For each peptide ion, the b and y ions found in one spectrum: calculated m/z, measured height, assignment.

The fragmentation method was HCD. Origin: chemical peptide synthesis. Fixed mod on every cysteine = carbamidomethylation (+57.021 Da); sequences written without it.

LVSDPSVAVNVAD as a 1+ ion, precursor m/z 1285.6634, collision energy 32
(213.160 0.76) b2
(300.192 0.15) b3
(415.219 0.79) b4
(418.193 0.07) y4
(512.271 0.16) b5
(599.304 0.63) b6
(698.372 0.71) b7
(769.409 1.00) b8
(868.477 0.32) b9
(871.452 0.17) y9
(982.520 0.20) b10
(1081.589 0.16) b11

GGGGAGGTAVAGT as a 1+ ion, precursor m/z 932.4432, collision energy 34
(115.050 0.03) b2
(120.066 0.04) y1
(172.072 0.10) b3
(177.087 0.05) y2
(229.093 0.24) b4
(248.124 0.06) y3
(300.130 1.00) b5
(347.193 0.11) y4
(357.152 0.46) b6
(414.173 0.22) b7
(418.230 0.03) y5
(515.221 0.35) b8
(586.258 0.71) b9
(633.320 0.03) y8
(685.326 0.36) b10
(756.363 0.15) b11
(813.385 0.04) b12

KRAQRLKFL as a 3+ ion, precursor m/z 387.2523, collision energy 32
(132.102 0.30) y1
(279.170 0.07) y2
(285.203 0.04) b2
(320.704 0.16) b5++
(377.246 0.19) b6++
(438.277 0.02) y7++
(441.293 1.00) b7++
(484.299 0.11) b4
(514.827 0.15) b8++
(516.327 0.04) y8++
(753.484 0.04) b6

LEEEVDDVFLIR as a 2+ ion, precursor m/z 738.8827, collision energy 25
(175.119 0.16) y1
(243.134 0.76) b2
(288.203 0.19) y2
(372.177 0.26) b3
(401.287 0.20) y3
(488.777 0.02) y8++
(501.219 0.33) b4
(548.355 0.40) y4
(553.298 0.01) y9++
(600.288 0.16) b5
(617.819 0.11) y10++
(647.424 0.16) y5
(682.341 0.04) y11++
(715.314 0.06) b6
(762.451 0.23) y6
(830.341 0.05) b7
(877.478 1.00) y7
(929.410 0.07) b8
(976.546 0.57) y8
(1076.478 0.03) b9
(1105.589 0.35) y9
(1189.562 0.03) b10
(1234.631 0.59) y10
(1302.646 0.01) b11
(1363.674 0.04) y11

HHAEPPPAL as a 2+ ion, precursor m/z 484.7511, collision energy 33
(132.102 0.10) y1
(275.125 0.16) b2
(286.632 1.00) b5++
(300.192 0.15) y3
(335.159 0.31) b6++
(383.685 0.06) b7++
(397.245 0.14) y4
(475.205 0.23) b4
(494.297 0.10) y5
(572.258 0.50) b5
(837.400 0.07) b8

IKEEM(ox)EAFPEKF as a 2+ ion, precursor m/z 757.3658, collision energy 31
(166.086 0.06) y1
(242.186 0.20) b2
(294.181 0.73) y2
(371.229 0.17) b3
(388.678 0.01) b6++
(423.224 0.09) y3
(424.197 0.02) b7++
(500.271 0.06) b4
(520.277 1.00) y4
(647.307 0.05) b5
(667.345 0.22) y5
(674.826 0.02) b11++
(700.824 0.19) y11++
(738.382 0.08) y6
(776.349 0.06) b6
(847.387 0.15) b7
(867.425 0.05) y7
(994.455 0.47) b8
(1014.460 0.06) y8
(1091.508 0.04) b9
(1143.503 0.08) y9
(1220.550 0.20) b10
(1272.545 0.25) y10
(1400.640 0.02) y11

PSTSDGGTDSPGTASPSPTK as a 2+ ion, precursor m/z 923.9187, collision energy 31
(147.113 0.07) y1
(185.092 0.20) b2
(248.160 0.05) y2
(286.140 0.13) b3
(345.213 0.49) y3
(373.172 0.08) b4
(432.245 0.10) y4
(488.199 0.54) b5
(529.298 0.64) y5
(545.220 0.04) b6
(602.242 0.04) b7
(616.330 0.43) y6
(680.323 0.01) y15++
(687.367 0.19) y7
(737.836 0.02) y16++
(781.352 0.02) y17++
(788.415 0.09) y8
(818.316 0.32) b9
(831.876 0.08) y18++
(845.436 0.13) y9
(875.392 0.04) y19++
(905.348 0.16) b10
(942.489 1.00) y10
(1029.521 0.62) y11
(1059.422 0.03) b12
(1144.548 0.29) y12
(1160.470 0.03) b13
(1231.507 0.05) b14
(1245.596 0.19) y13
(1302.617 0.20) y14
(1318.539 0.07) b15
(1359.639 0.50) y15
(1474.666 0.20) y16
(1502.624 0.04) b17
(1561.698 0.15) y17
(1662.745 0.07) y18
(1749.777 0.04) y19